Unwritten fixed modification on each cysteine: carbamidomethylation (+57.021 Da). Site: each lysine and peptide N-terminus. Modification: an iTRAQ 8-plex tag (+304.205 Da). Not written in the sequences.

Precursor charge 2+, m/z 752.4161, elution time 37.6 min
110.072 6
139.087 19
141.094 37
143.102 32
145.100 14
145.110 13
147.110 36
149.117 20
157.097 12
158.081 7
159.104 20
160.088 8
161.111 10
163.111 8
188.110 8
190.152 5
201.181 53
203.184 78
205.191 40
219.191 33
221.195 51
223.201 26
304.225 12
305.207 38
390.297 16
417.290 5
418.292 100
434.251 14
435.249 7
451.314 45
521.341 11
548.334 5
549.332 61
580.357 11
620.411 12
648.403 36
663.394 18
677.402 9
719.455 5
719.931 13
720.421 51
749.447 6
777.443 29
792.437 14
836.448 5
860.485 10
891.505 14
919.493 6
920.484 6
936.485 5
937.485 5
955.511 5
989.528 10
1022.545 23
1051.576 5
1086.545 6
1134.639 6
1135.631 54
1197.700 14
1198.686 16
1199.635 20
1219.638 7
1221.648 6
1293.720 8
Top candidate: LMVEM[Oxidation]EK
How sure: secure, 99%
Next best: none
Modifications: oxidation on M5
Formula: C51[13C]14H114N14[15N]2O19S2
Bond coverage: 6 of 6
Observed mass: 1502.818 Da
Order not shown by the fragments: none
Fragment ions:
  390.297 a1
  418.292 b1
  451.314 y1
  521.341 a2
  549.332 b2
  580.357 y2
  620.411 a3
  648.403 b3
  663.394 y3-CH4SO
  720.421 parent-CH4SO(2+)
  749.447 a4
  777.443 b4
  792.437 y4-CH4SO
  860.485 b5-CH4SO
  891.505 y5-CH4SO
  937.485 y5-H2O
  955.511 y5
  989.528 b6-CH4SO
  1022.545 y6-CH4SO
  1086.545 y6

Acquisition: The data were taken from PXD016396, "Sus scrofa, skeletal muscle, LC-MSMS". The material is from Sus scrofa domesticus. The sample: run type: fraction series; strain: Duroc x Landrace x Large White crossbred; material: longissimus dorsi skeletal muscle; multiplexed diets: control (1.31% lysine), lysine deficiency (0.83% lysine), lysine rescue, pooled reference; fraction: 8. Enzyme: trypsin. For these measurements the instrument was Orbitrap Fusion and fragmentation was done by HCD.